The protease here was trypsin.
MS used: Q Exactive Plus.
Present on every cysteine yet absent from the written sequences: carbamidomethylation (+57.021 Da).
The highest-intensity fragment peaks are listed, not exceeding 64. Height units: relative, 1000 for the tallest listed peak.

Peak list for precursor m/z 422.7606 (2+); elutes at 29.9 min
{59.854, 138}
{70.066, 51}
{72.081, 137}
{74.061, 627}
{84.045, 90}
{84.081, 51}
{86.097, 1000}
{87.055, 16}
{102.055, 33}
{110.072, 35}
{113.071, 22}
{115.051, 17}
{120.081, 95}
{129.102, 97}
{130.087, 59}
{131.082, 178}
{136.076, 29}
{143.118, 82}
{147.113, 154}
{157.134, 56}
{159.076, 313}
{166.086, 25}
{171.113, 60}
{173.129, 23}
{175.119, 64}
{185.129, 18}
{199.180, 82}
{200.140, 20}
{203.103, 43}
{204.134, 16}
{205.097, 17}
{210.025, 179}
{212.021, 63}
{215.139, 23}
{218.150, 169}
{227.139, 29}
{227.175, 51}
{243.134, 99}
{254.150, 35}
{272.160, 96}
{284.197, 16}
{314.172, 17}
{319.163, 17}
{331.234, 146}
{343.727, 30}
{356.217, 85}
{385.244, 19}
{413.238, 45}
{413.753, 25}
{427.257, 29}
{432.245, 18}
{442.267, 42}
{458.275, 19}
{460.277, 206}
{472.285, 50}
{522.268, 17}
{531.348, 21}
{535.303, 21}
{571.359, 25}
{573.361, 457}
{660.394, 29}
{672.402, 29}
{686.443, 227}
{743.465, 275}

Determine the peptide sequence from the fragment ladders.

The precursor sits at m/z 422.7606 with charge 2+, so the neutral mass is 843.507 Da.

y series, C-terminal residue first, counted from water plus a proton (19.018):
y1 147.113: +128.095 = K
y2 218.150: +71.037 = A
y3 331.234: +113.084 = L/I
y4 460.277: +129.043 = E
y5 573.361: +113.084 = L/I
y6 686.443: +113.082 = L/I
y7 743.465: +57.022 = G
Mass difference, last y ion to MH+: 101.05 = T

b ladder, starting at 1.007 for a proton, read from the N-terminus:
b2 159.076: +158.069 = a mass that would fit A + S, or G + T
b3 272.160: +113.084 = L/I
b4 385.244: +113.084 = L/I

The peptide in the match is TGLLEIAK, at 843.507 Da by calculation. The mass differences alone cannot distinguish L from I.

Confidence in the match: 99%
Matched peaks:
- 147.113: y(1)
- 218.150: y(2)
- 331.234: y(3)
- 460.277: y(4)
- 573.361: y(5)
- 686.443: y(6)
- 343.727: y(6)^2
- 743.465: y(7)
- 159.076: b(2)
- 272.160: b(3)
- 385.244: b(4)
- 129.102: y(1)-H2O
- 130.087: y(1)-NH3
- 200.140: y(2)-H2O
- 442.267: y(4)-H2O
- 254.150: b(3)-H2O
- 74.061: a(1)
- 131.082: a(2)
- 413.753: parent-H2O^2
- 143.118: internal-GL-CO
- 157.134: internal-IA-CO
- 171.113: internal-GL
- 185.129: internal-IA
- 199.180: internal-LL-CO
- 215.139: internal-LE-CO
- 227.175: internal-LL
- 243.134: internal-LE
- 284.197: internal-GLL
- 314.172: internal-EIA
- 356.217: internal-LLE
- 413.238: internal-GLLE
- 427.257: internal-LEIA
- 84.045: imm E-H2O
- 84.081: imm K-NH3
- 86.097: imm L/I
- 102.055: imm E